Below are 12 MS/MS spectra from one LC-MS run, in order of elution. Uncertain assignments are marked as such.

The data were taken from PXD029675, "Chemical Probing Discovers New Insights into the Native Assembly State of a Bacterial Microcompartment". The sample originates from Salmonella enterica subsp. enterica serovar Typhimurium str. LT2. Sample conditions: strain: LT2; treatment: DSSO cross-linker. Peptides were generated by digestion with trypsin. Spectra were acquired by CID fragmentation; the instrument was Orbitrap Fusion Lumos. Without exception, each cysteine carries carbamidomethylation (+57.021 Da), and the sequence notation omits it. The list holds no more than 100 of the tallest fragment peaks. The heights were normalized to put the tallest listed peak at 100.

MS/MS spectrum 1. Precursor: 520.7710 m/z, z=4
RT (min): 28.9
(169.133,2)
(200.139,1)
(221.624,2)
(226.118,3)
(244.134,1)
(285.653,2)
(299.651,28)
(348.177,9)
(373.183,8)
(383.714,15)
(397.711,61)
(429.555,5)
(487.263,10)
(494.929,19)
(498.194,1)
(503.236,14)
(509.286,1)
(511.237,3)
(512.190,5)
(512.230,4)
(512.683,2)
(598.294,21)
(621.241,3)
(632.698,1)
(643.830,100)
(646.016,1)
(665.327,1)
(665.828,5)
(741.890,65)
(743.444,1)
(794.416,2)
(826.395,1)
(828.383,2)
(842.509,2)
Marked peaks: 643.830: y11(2+), 429.555: y11(3+), 741.890: y13(2+) +PV, 494.929: y13(3+), 373.183: b3 +RES, 598.294: b5 +PQ, 299.651: b5(2+), 348.177: b6(2+) +P, 794.416: b7 +V, 397.711: b7(2+), 226.118: int. PQ, 503.236: int. QM[+15.9949]AR
Rank 1: RESPQPVPTLNDQM[+15.9949]ARPK - possible
Observed mass: 2079.055 Da

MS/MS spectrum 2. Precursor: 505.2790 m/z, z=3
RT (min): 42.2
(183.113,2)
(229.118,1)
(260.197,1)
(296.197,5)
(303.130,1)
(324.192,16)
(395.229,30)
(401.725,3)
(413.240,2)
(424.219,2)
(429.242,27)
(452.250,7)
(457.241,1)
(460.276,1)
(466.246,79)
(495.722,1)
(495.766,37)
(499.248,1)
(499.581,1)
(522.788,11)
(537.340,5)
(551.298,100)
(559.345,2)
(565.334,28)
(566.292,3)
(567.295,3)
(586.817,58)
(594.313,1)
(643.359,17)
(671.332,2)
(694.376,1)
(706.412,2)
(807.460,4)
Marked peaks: 401.725: y7(2+), 466.246: y8(2+) +E, 522.788: y9(2+) +I, 551.298: y10(2+) +G, 586.817: y11(2+) +A, 643.359: y12(2+) +I, 429.242: y12(3+), 229.118: b2 +EV, 413.240: b4 +IA, 457.241: y8-H2O(2+), 324.192: b3-H2O, 395.229: b4-H2O, 452.250: b5-H2O, 565.334: b6-H2O, 694.376: b7-H2O
Rank 1: EVIAGIEEEGIKAR - probable
Molecular formula: C65H112N18O23 | Calculated monoisotopic mass: 1512.8148 Da | Backbone bonds with an ion: 6 of 13 | Observed mass: 1512.815 Da

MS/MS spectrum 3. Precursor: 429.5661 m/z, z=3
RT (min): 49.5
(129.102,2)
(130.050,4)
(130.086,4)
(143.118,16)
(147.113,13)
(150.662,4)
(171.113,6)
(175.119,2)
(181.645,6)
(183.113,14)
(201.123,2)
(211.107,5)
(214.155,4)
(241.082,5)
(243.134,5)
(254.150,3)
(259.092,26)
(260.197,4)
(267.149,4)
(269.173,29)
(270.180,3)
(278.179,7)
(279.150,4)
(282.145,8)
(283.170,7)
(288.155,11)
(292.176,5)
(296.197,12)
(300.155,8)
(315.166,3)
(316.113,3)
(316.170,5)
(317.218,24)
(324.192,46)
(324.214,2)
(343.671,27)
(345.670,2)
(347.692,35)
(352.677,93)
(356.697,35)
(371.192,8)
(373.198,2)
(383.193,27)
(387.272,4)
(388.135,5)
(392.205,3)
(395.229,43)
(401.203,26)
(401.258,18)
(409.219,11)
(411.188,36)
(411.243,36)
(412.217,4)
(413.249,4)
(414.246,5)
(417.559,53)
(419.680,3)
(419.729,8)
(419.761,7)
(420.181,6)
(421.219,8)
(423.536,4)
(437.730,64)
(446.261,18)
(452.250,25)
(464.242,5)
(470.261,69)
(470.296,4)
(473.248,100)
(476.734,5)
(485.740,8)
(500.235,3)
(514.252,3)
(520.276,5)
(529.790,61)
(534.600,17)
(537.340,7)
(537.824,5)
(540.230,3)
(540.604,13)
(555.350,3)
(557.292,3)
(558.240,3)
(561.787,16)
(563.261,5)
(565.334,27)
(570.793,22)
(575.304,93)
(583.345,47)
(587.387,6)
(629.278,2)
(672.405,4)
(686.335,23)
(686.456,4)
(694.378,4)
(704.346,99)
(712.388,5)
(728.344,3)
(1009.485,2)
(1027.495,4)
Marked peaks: 147.113: y1 +K, 260.197: y2 +I, 317.218: y3 +G, 446.261: y4 +E, 575.304: y5 +E, 288.155: y5(2+), 704.346: y6 +E, 352.677: y6(2+), 409.219: y7(2+) +I, 437.730: y8(2+) +G, 473.248: y9(2+) +A, 529.790: y10(2+) +I, 470.261: b5, 583.345: b6 +I, 712.388: b7 +E, 1027.495: b10 +EEG, 129.102: y1-H2O, 130.086: y1-NH3, 557.292: y5-H2O, 279.150: y5-H2O(2+), 686.335: y6-H2O, 343.671: y6-H2O(2+), 464.242: y9-H2O(2+), 211.107: b2-H2O, 324.192: b3-H2O, 395.229: b4-H2O, 452.250: b5-H2O, 565.334: b6-H2O, 694.378: b7-H2O, 1009.485: b10-H2O, 201.123: a2, 555.350: a6, 143.118: int. GI-CO, 171.113: int. GI, 241.082: int. EE-H2O, 243.134: int. IE, 259.092: int. EE, 282.145: int. GIE-H2O, 300.155: int. GIE, 316.113: int. EEG, 371.192: int. AGIE, 388.135: int. EEE
Rank 1: EVIAGIEEEGIK - confident
Molecular formula: C56H95N13O21 | Calculated monoisotopic mass: 1285.6765 Da | Backbone bonds with an ion: 10 of 11 | Observed mass: 1285.676 Da

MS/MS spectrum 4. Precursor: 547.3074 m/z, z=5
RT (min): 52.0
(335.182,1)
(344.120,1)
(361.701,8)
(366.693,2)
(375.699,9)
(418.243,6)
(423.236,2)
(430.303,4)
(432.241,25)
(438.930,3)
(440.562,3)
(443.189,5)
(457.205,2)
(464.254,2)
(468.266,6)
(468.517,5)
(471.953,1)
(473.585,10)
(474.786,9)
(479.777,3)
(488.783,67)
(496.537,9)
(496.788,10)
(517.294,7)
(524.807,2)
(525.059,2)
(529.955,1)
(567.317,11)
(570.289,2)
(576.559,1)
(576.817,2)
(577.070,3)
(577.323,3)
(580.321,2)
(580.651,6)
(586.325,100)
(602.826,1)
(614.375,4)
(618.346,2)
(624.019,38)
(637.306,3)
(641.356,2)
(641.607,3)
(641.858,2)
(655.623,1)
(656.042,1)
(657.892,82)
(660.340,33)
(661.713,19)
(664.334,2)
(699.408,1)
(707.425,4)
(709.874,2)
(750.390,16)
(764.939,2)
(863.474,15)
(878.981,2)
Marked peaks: 430.303: y4, 614.375: y11(2+), 657.892: y12(2+) +S, 438.930: y12(3+), 707.425: y13(2+) +V, 471.953: y13(3+), 764.939: y14(2+) +D, 567.317: y16(3+) +GN, 878.981: y17(2+) +G, 586.325: y17(3+), 624.019: y18(3+) +L, 661.713: y19(3+) +I, 699.408: y20(3+) +I, 637.306: b8, 750.390: b9 +I, 375.699: b9(2+), 863.474: b10 +I, 432.241: b10(2+), 488.783: b11(2+) +L, 517.294: b12(2+) +G, 602.826: b14(2+) +GN, 660.340: b15(2+) +D, 709.874: b16(2+) +V, 366.693: b9-H2O(2+), 423.236: b10-H2O(2+), 479.777: b11-H2O(2+), 344.120: int. GGND
Rank 1: GGAGHGSLIILGGNDVSDVKRGIEVALK - probable
Molecular formula: C118H202N36O38 | Calculated monoisotopic mass: 2731.4981 Da | Backbone bonds with an ion: 10 of 27 | Observed mass: 2731.501 Da

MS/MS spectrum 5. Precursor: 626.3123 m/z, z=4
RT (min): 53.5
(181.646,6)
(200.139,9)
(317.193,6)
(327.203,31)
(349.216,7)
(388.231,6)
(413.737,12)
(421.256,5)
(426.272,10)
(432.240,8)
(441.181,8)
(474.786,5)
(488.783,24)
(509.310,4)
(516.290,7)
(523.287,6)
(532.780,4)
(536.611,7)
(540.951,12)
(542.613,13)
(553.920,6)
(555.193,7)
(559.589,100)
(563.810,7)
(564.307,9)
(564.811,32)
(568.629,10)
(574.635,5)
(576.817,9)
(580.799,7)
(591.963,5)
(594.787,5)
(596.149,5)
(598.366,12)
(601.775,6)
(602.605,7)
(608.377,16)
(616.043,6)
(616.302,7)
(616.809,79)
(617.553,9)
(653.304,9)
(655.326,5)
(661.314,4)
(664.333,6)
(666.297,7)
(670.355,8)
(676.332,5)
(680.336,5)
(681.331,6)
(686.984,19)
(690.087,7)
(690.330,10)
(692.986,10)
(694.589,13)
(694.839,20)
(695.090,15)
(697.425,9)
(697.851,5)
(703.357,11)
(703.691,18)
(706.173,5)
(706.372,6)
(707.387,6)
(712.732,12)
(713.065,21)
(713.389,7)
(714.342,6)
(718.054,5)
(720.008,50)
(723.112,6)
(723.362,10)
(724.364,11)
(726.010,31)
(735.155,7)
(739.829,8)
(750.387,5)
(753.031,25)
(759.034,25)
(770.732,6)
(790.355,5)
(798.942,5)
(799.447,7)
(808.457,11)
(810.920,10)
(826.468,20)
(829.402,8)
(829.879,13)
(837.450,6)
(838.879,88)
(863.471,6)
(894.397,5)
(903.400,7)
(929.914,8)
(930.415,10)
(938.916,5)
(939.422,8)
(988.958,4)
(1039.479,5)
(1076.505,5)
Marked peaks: 601.775: y10(2+), 666.297: y11(2+) +E, 739.829: y12(2+) +F, 790.355: y13(2+) +T, 838.879: y14(2+) +P, 559.589: y14(3+), 903.400: y15(2+) +E, 602.605: y15(3+), 938.916: y16(2+) +A, 692.986: y18(3+) +TV, 726.010: y19(3+) +V, 759.034: y20(3+) +V, 327.203: b3 +NLV, 426.272: b4 +V, 697.425: b7 +TVA, 826.468: b8 +E, 829.879: y14-H2O(2+), 894.397: y15-H2O(2+), 929.914: y16-H2O(2+), 930.415: y16-NH3(2+), 509.310: b5-H2O, 608.377: b6-H2O, 808.457: b8-H2O, 200.139: a2, 939.422: y16(2+) iso1
Rank 1: NLVVTVAEPTFEATQQM[+15.9949]M[+15.9949]AHPR - probable
Molecular formula: C107H172N30O35S2 | Calculated monoisotopic mass: 2501.2043 Da | Backbone bonds with an ion: 10 of 21 | Observed mass: 2501.220 Da

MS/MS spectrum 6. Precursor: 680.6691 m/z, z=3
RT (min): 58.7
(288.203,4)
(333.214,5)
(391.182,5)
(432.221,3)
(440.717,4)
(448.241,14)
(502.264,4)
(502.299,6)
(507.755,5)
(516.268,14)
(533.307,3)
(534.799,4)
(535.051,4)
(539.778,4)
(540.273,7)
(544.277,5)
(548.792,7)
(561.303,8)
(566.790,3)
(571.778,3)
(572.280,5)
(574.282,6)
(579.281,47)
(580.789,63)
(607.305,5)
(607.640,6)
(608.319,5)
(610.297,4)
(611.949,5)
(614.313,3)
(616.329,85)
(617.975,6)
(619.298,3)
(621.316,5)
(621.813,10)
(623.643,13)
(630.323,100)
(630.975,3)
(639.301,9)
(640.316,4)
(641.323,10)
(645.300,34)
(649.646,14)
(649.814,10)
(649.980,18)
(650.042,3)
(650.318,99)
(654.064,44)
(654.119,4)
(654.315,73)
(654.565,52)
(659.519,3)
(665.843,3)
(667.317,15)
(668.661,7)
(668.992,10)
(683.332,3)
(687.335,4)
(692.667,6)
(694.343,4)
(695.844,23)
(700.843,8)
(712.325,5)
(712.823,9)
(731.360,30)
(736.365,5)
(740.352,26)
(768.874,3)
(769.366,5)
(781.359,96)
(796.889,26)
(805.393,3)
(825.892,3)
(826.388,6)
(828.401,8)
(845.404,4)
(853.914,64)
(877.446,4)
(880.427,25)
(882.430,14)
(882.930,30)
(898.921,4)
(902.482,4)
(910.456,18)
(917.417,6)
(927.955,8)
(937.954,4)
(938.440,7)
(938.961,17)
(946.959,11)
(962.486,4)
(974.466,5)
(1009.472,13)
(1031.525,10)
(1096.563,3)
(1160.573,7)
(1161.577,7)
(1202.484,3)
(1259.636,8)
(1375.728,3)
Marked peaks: 333.214: y3 +SVK, 448.241: y4 +D, 579.281: y5 +M, 650.318: y6 +A, 781.359: y7 +M, 391.182: y7(2+), 880.427: y8 +V, 440.717: y8(2+), 1009.472: y9 +E, 683.332: y12(2+) +RAE, 740.352: y13(2+) +N, 853.914: y15(2+) +NL, 910.456: y16(2+) +I, 607.305: y16(3+), 938.961: y17(2+) +G, 561.303: b5, 902.482: b8 +NRA, 1031.525: b9 +E, 516.268: b9(2+), 1160.573: b10 +E, 580.789: b10(2+), 1259.636: b11 +V, 630.323: b11(2+), 695.844: b12(2+) +M, 731.360: b13(2+) +A, 796.889: b14(2+) +M, 544.277: b5-NH3, 507.755: b9-NH3(2+), 571.778: b10-H2O(2+), 572.280: b10-NH3(2+), 621.316: b11-H2O(2+), 621.813: b11-NH3(2+), 687.335: b12-NH3(2+), 938.440: b17-H2O(2+), 533.307: a5, 607.640: y16(3+) iso1, 1161.577: b10 iso1
Rank 1: YGINLNRAEEVMAMDSVK - confident
Molecular formula: C86H142N24O29S2 | Calculated monoisotopic mass: 2038.9816 Da | Backbone bonds with an ion: 13 of 17 | Observed mass: 2038.985 Da

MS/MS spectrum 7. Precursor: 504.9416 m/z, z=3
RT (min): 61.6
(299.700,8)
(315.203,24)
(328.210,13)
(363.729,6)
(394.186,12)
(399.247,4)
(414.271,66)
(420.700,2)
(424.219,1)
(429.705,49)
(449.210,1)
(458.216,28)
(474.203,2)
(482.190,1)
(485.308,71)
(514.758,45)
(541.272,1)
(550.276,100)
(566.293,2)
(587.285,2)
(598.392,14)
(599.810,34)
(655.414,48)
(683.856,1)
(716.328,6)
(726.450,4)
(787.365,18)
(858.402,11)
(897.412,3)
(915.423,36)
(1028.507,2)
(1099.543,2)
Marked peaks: 315.203: y3 +PAK, 414.271: y4 +V, 485.308: y5 +A, 598.392: y6 +I, 299.700: y6(2+), 655.414: y7 +G, 328.210: y7(2+), 726.450: y8 +A, 363.729: y8(2+), 399.247: y9(2+) +A, 474.203: b5, 587.285: b6 +L, 716.328: b7 +E, 787.365: b8 +A, 858.402: b9 +A, 915.423: b10 +G, 1028.507: b11 +I, 1099.543: b12 +A, 897.412: b10-H2O
Rank 1: SPSAMLEAAGIAVPAK - probable; PSSAMLEAAGIAVPAK - unlikely
These differ by one swap of neighbours.
Molecular formula: C66H113N17O21S | Calculated monoisotopic mass: 1511.8018 Da | Backbone bonds with an ion: 9 of 15 | Observed mass: 1511.803 Da

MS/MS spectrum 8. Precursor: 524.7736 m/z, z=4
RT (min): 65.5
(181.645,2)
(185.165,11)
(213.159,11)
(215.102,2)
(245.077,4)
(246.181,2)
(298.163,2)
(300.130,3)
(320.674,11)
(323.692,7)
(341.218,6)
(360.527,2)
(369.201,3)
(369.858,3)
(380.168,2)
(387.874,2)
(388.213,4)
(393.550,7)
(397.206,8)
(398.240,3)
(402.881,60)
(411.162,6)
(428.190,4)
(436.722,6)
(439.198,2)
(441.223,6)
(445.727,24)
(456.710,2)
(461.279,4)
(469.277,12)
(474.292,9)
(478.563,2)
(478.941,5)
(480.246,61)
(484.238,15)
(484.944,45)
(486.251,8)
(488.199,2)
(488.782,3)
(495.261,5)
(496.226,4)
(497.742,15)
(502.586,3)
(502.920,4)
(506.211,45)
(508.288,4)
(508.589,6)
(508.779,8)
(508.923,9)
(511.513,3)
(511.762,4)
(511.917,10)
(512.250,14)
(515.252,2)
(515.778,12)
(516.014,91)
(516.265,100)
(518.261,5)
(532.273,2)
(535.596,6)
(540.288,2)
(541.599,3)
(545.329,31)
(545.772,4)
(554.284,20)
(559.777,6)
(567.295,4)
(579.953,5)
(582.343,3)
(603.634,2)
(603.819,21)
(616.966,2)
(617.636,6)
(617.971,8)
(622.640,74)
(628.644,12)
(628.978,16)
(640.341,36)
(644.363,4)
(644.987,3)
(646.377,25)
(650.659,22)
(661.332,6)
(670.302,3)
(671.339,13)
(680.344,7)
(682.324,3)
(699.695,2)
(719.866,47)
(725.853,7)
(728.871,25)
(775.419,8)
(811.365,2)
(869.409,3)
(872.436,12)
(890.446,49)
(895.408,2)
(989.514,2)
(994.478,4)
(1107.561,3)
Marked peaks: 246.181: y2 +VK, 474.292: y4 +DL, 545.329: y5 +A, 646.377: y6 +T, 323.692: y6(2+), 775.419: y7 +E, 388.213: y7(2+), 890.446: y8 +D, 445.727: y8(2+), 989.514: y9 +V, 495.261: y9(2+), 680.344: y12(2+) +PCI, 728.871: y13(2+) +P, 213.159: b2 +VI, 341.218: b4 +GA, 398.240: b5 +G, 469.277: b6 +A, 640.341: b8 +GN, 994.478: b11 +PPC, 1107.561: b12 +I, 872.436: y8-H2O, 436.722: y8-H2O(2+), 486.251: y9-H2O(2+), 671.339: y12-H2O(2+), 719.866: y13-H2O(2+), 508.288: b7-H2O, 185.165: a2, 300.130: int. GAGN, 567.295: int. PPCIV, 682.324: int. PPCIVD
Rank 1: VIGAGAGNPPCIVDETADLVK - confident
Molecular formula: C90H150N24O31S | Calculated monoisotopic mass: 2095.0620 Da | Backbone bonds with an ion: 14 of 20 | Observed mass: 2095.065 Da

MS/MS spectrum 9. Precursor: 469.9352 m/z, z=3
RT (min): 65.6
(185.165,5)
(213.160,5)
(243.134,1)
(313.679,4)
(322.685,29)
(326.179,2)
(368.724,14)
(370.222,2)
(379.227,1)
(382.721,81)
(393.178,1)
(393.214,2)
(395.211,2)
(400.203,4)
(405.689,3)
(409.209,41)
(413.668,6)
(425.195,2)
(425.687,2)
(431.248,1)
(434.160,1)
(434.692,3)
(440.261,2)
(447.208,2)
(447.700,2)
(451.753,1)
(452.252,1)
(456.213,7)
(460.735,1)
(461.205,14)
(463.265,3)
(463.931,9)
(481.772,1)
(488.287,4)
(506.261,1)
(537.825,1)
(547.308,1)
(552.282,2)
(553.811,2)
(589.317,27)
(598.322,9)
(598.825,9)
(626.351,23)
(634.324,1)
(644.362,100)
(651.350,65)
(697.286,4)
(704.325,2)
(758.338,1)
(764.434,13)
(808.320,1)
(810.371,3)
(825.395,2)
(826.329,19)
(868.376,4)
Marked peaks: 547.308: y5, 644.362: y6 +P, 322.685: y6(2+), 379.227: y7(2+) +L, 598.322: y10(2+) +FQY, 213.160: b2 +LV, 488.287: b4 +FQ, 651.350: b5 +Y, 764.434: b6 +L, 626.351: y6-H2O, 313.679: y6-H2O(2+), 370.222: y7-H2O(2+), 451.753: y8-H2O(2+), 589.317: y10-H2O(2+), 634.324: b5-NH3, 185.165: a2, 463.931: precursor-H2O(3+), 552.282: int. FQYL, 598.825: y10(2+) iso1
Rank 1: LVFQYLPTAVEK - probable
Molecular formula: C68H106N14O18 | Calculated monoisotopic mass: 1406.7810 Da | Backbone bonds with an ion: 5 of 11 | Observed mass: 1406.784 Da

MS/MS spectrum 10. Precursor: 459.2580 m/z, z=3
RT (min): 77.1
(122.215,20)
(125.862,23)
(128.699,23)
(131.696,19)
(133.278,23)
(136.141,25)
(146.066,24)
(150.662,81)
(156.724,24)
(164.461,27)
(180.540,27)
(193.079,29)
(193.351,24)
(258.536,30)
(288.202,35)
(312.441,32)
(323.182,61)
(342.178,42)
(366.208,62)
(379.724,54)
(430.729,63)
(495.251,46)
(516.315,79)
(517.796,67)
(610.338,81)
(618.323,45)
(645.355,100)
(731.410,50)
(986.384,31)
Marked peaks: 288.202: y2 +IR, 516.315: y4 +EV, 645.355: y5 +E, 323.182: y5(2+), 731.410: b7
Rank 1: GIGQYLVEEVIR - probable
Molecular formula: C62H102N16O19 | Calculated monoisotopic mass: 1374.7507 Da | Backbone bonds with an ion: 3 of 11 | Source protein: PanD regulatory factor (panM, A0A712BUZ3) | Protein positions: 76-87 | Observed mass: 1374.752 Da

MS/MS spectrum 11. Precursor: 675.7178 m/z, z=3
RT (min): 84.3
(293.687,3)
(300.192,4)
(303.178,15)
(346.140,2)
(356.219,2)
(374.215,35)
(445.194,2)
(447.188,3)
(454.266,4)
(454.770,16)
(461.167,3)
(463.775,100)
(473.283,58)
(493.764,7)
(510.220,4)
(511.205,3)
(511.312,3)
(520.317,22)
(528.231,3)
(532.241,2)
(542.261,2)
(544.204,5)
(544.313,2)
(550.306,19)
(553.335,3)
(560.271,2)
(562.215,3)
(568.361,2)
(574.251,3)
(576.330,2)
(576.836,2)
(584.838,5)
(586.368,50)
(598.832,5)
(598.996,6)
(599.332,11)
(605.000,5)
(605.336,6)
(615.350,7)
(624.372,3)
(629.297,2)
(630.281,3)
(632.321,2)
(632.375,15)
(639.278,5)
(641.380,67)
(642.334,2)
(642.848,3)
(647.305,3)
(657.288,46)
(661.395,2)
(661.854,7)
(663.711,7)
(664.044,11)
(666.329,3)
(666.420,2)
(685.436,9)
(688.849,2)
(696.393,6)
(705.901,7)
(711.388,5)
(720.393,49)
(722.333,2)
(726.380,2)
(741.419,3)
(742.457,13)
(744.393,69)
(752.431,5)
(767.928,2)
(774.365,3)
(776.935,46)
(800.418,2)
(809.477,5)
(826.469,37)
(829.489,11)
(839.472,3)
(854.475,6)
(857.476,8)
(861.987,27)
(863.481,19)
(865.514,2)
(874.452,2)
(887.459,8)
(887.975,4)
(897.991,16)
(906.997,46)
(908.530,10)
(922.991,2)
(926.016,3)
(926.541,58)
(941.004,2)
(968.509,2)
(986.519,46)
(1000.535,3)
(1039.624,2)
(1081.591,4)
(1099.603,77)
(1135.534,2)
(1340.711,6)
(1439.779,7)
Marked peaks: 303.178: y2 +QR, 374.215: y3 +A, 473.283: y4 +V, 586.368: y5 +I, 293.687: y5(2+), 685.436: y6 +V, 742.457: y7 +G, 829.489: y8 +S, 926.541: y9 +P, 463.775: y9(2+), 1039.624: y10 +L, 520.317: y10(2+), 584.838: y11(2+) +E, 641.380: y12(2+) +L, 705.901: y13(2+) +E, 741.419: y14(2+) +A, 863.481: y16(2+) +PF, 906.997: y17(2+) +S, 605.000: y17(3+), 300.192: b3 +LVS, 544.313: b5 +PF, 615.350: b6 +A, 744.393: b7 +E, 857.476: b8 +L, 986.519: b9 +E, 1099.603: b10 +L, 1340.711: b13 +PSG, 1439.779: b14 +V, 908.530: y9-H2O, 454.770: y9-H2O(2+), 511.312: y10-H2O(2+), 576.330: y11-NH3(2+), 632.375: y12-H2O(2+), 854.475: y16-H2O(2+), 897.991: y17-H2O(2+), 726.380: b7-H2O, 839.472: b8-H2O, 968.509: b9-H2O, 1081.591: b10-H2O, 356.219: int. LEL, 454.266: int. PSGVI, 553.335: int. PSGVIV, 576.836: y11-NH3(2+) iso1, 605.336: y17(3+) iso1
Rank 1: LVSPFAELELPSGVIVAQR - confident
Molecular formula: C93H153N23O27 | Calculated monoisotopic mass: 2024.1306 Da | Backbone bonds with an ion: 15 of 18 | Observed mass: 2024.132 Da

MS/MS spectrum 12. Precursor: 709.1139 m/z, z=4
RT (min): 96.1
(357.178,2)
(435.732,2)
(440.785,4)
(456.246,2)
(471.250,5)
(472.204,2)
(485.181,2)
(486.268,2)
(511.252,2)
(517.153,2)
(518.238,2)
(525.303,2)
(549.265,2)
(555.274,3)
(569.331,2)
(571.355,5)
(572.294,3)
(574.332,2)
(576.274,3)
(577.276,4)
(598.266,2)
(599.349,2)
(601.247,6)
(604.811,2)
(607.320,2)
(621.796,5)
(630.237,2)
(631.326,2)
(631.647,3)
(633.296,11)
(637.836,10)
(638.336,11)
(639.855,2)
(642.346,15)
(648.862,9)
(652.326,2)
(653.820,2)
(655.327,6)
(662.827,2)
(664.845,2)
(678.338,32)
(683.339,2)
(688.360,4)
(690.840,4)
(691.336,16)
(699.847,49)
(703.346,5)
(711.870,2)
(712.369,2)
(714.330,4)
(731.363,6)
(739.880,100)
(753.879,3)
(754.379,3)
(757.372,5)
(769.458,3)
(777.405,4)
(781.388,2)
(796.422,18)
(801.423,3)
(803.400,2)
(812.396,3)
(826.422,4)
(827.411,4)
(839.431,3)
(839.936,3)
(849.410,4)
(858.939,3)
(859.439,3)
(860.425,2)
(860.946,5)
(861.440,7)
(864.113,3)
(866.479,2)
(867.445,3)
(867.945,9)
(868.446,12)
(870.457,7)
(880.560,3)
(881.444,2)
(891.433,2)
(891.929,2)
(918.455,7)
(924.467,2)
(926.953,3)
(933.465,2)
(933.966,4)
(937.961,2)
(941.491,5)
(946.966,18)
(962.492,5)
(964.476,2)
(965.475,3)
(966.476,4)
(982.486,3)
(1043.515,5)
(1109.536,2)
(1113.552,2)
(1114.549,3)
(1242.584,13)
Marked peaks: 637.836: y11(2+), 739.880: y13(2+) +GF, 796.422: y14(2+) +L, 860.946: y15(2+) +E, 918.455: y16(2+) +D, 946.966: y17(2+) +G, 631.647: y17(3+), 982.486: y18(2+) +A, 655.327: y18(3+), 731.363: y20(3+) +DL, 826.422: y23(3+) +TAL, 864.113: y24(3+) +I, 357.178: b3 +ENI, 642.346: b6 +TAL, 757.372: b7 +D, 870.457: b8 +L, 941.491: b9 +A, 1113.552: b11 +GD, 1242.584: b12 +E, 937.961: y17-H2O(2+), 511.252: b5-H2O, 924.467: b9-NH3, 638.336: y11(2+) iso1, 861.440: y15(2+) iso1, 1114.549: b11 iso1
Rank 1: ENITALDLAGDELGFPGSLFLSHFNR - probable
Molecular formula: C128H193N33O40 | Calculated monoisotopic mass: 2832.4083 Da | Backbone bonds with an ion: 11 of 25 | Observed mass: 2832.426 Da